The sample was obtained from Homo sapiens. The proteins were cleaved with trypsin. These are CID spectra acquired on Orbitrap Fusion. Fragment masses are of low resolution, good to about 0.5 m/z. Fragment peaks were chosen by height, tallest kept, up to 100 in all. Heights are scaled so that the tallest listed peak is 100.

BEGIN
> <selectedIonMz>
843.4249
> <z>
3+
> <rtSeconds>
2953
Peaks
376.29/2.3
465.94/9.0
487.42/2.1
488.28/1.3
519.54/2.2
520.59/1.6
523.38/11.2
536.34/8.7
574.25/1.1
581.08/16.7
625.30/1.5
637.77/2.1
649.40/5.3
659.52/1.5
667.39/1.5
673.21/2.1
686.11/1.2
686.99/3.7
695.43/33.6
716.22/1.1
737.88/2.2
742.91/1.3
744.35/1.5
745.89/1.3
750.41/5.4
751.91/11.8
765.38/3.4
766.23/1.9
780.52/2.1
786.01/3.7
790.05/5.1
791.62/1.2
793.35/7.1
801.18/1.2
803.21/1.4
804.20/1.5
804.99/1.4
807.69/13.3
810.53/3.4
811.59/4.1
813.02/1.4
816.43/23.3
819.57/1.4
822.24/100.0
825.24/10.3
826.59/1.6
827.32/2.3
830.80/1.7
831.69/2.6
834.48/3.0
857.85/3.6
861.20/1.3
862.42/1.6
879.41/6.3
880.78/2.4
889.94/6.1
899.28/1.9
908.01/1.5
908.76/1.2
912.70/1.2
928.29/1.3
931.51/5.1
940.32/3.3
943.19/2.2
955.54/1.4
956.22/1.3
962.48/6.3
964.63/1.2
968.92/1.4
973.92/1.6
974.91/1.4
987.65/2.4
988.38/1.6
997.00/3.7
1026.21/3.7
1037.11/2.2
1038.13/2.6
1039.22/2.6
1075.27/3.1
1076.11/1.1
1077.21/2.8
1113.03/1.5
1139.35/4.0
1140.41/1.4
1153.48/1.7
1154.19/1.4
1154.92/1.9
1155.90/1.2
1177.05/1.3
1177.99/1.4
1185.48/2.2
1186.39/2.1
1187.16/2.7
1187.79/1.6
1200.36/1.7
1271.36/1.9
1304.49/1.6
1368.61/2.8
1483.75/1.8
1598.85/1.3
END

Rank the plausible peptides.
[TMT6plex]-NK[TMT6plex]NDDDNDIM[Oxidation]ETLC[Carbamidomethyl]K[TMT6plex]
Match confidence: 99%

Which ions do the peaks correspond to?
695.43 -> b8++, 816.43 -> b10-H2O++, 581.08 -> b6++, 751.91 -> b9++, 523.38 -> b5++, 825.24 -> b10++, 465.94 -> b4++, 536.34 -> y2, 879.41 -> y5, 889.94 -> b11++, 750.41 -> y4, 649.40 -> y3, 931.51 -> b12-H2O++, 997.00 -> b13++, 940.32 -> b12++, 1368.61 -> y9, 1077.21 -> b14++, 376.29 -> y1, 637.77 -> b7++